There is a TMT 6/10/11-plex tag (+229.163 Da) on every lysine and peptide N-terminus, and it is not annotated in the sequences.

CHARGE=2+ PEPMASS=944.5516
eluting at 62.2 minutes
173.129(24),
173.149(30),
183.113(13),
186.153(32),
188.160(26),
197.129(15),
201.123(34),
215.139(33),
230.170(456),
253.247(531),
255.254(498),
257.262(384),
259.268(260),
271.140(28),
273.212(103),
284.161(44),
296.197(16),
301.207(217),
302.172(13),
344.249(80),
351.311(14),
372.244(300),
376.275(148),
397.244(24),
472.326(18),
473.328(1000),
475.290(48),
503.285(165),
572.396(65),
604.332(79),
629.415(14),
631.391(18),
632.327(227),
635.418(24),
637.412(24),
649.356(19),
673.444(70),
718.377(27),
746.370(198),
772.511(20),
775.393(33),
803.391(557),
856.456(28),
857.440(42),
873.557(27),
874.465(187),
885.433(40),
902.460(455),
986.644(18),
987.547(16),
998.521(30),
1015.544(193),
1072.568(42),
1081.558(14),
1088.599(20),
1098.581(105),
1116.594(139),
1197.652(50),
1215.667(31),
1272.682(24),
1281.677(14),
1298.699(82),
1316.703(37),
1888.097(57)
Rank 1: AAMENGVLTVTVPK, very high, 99%
Modified residues: only the fixed ones
Calculated monoisotopic mass: 1887.0905 Da
Matched intensity: 73%
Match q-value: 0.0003
Measured neutral mass: 1887.089 Da
Assignments: {"y1": 376.275, "y2": 473.328, "y3": 572.396, "y4": 673.444, "y5": 772.511, "y6": 873.557, "y7": 986.644, "b1": 301.207, "b2": 372.244, "b3": 503.285, "b4": 632.327, "b5": 746.370, "b6": 803.391, "b7": 902.460, "b8": 1015.544, "b9": 1116.594, "b10": 1215.667, "b11": 1316.703, "b7-NH3": 885.433, "b8-NH3": 998.521, "b9-H2O": 1098.581, "b10-H2O": 1197.652, "b11-H2O": 1298.699, "a1": 273.212, "a2": 344.249, "a3": 475.290, "a4": 604.332, "a5": 718.377, "a6": 775.393, "a7": 874.465, "a8": 987.547, "a9": 1088.599, "prec": 1888.097, "int(TV-CO)": 173.129, "int(TV-H2O)": 183.113, "int(VP)": 197.129, "int(TV)": 201.123, "int(LT)": 215.139, "int(NGV)": 271.140, "int(TVT-H2O)": 284.161, "int(TVT)": 302.172, "int(VTVP)": 397.244, "whole tag": 230.170}

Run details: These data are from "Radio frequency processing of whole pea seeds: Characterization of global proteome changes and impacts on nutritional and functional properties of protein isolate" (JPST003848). Sample species: Lathyrus oleraceus subsp. oleraceus. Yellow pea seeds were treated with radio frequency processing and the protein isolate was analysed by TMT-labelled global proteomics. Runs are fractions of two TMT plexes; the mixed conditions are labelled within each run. Conditions of this sample: material: seed protein isolate. The proteins had been digested by trypsin. Measured on Q Exactive.